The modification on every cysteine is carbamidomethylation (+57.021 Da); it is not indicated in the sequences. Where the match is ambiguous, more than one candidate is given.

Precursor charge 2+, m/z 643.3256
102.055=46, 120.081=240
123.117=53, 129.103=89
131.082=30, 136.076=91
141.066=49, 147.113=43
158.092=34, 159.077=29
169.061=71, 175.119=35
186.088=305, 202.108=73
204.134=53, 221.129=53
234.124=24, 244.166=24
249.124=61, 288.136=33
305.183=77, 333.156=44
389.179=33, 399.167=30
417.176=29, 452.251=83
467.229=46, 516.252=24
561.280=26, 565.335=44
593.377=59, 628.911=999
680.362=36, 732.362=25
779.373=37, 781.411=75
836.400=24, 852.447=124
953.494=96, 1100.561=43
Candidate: ANFTATDIFTGK, very high
Molecular formula: C58H88N14O19
Calculated monoisotopic mass: 1284.6350 Da
Precursor error: +1.3 ppm
Cleavages seen: 10 of 11
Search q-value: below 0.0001
Taxon: Ectocarpus siliculosus
Stretches of unproven order: A1-N2
Peak identities:
102.055=46 [n/a], 120.081=240 [F immonium]
123.117=53 [n/a], 129.103=89 [y1-H2O]
131.082=30 [int TG-CO], 136.076=91 [n/a]
141.066=49 [int TG-H2O], 147.113=43 [y1]
158.092=34 [a2], 159.077=29 [int TG]
169.061=71 [b2-NH3], 175.119=35 [n/a]
186.088=305 [b2], 202.108=73 [n/a]
204.134=53 [y2], 221.129=53 [int FT-CO]
234.124=24 [n/a], 244.166=24 [n/a]
249.124=61 [int FT], 288.136=33 [n/a]
305.183=77 [y3], 333.156=44 [b3]
389.179=33 [n/a], 399.167=30 [n/a]
417.176=29 [b4-NH3], 452.251=83 [y4]
467.229=46 [n/a], 516.252=24 [n/a]
561.280=26 [n/a], 565.335=44 [y5]
593.377=59 [n/a], 628.911=999 [n/a]
680.362=36 [y6], 732.362=25 [n/a]
779.373=37 [n/a], 781.411=75 [y7]
836.400=24 [n/a], 852.447=124 [y8]
953.494=96 [y9], 1100.561=43 [y10]

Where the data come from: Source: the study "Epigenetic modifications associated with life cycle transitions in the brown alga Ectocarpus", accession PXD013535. Sample organism: Ectocarpus siliculosus. Sample details: strain: Ec32; material: histones from isolated nuclei; extract: acid-extracted histones, SDS-PAGE gel band, protease digest. The peptides come from proteins digested with trypsin. MS2 spectra: HCD, acquired on Q Exactive HF-X.